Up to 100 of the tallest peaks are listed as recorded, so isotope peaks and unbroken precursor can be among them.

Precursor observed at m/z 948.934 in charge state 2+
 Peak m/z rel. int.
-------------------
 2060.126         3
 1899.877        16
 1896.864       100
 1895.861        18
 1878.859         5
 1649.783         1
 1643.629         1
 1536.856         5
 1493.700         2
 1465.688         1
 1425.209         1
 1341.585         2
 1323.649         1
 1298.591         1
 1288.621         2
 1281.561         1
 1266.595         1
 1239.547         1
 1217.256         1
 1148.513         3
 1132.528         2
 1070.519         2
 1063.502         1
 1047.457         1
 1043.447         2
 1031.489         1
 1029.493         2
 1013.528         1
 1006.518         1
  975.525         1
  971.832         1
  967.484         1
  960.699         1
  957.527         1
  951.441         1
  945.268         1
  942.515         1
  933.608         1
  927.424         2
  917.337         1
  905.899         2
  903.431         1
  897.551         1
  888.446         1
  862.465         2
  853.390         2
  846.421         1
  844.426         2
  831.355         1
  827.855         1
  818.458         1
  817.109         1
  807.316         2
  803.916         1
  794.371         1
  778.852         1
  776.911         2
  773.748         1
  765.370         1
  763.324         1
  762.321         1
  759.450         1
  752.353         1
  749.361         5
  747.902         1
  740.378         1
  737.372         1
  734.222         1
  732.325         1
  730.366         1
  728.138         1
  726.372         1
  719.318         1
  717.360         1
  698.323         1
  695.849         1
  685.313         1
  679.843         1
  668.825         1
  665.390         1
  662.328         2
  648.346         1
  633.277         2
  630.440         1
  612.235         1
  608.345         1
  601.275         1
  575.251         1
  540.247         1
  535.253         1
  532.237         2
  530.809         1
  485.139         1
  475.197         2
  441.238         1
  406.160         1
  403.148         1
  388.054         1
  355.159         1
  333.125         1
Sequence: SC(pam)AAAGTEC(cam)LISGWGNTK
Probability: 35%
Other possibilities: anything else, 65%
Annotated peaks: y6 at 662.328, y7 +S at 749.361, y9 +LI at 975.525, y14 at 1493.700, b3 +SC(pam)A at 333.125, b5 +AA at 475.197, b7 +GT at 633.277, b8 +E at 762.321, b11 +C(cam)LI at 1148.513, y7-NH3 at 732.325, y8-H2O at 844.426, y9-H2O at 957.527, precursor at 1896.864, b8 iso1 at 763.324

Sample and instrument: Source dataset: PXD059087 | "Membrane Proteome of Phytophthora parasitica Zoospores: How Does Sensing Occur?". Organism(s): Phytophthora nicotianae. Sample conditions: material: zoospore flagella membrane fraction; time: zoospore stage; medium: V8 liquid medium, then 2% water agar for 7 days, zoospores released in water; extract: membrane-enriched (Mem-PER), SDS-PAGE gel band in-gel tryptic digest. Peptides were produced with trypsin as the protease. Data were collected on timsTOF Pro.